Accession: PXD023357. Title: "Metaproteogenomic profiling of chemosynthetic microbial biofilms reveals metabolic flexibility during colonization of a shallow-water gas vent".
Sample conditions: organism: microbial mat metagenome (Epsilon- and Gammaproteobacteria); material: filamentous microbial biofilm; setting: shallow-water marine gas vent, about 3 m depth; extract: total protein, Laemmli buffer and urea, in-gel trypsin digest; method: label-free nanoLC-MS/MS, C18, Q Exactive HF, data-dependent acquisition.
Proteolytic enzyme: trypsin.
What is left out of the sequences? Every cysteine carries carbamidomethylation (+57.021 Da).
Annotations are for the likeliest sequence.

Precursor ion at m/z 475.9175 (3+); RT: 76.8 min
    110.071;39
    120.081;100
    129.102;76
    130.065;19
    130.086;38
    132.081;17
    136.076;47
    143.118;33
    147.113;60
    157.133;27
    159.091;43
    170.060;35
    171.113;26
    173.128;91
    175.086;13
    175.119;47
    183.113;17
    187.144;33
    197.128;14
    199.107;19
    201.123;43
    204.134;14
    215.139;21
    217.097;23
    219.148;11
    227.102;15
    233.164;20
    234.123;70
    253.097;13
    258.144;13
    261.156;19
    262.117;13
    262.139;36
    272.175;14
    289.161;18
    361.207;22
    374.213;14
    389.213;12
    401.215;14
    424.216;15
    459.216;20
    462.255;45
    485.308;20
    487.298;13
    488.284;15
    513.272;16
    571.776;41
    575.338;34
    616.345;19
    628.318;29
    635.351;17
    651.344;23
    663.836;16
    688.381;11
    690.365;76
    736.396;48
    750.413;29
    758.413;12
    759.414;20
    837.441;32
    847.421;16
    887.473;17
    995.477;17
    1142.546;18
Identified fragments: {"y1": 147.113, "y8": 995.477, "y9": 1142.546, "y9^2+": 571.776, "y10^2+": 628.318, "y11^2+": 663.836, "b2": 171.113, "y1-18": 129.102, "y1-17": 130.086, "y2-18": 258.144, "a2": 143.118, "imm. F": 120.081, "imm. Y": 136.076}
Matches:
1. VAIFVDRGEYEK | fairly high, 90%
Modified residues: none
Chemical formula: C65H100N16O20
Mass error: +0.5 ppm
Bonds covered: 5 of 11
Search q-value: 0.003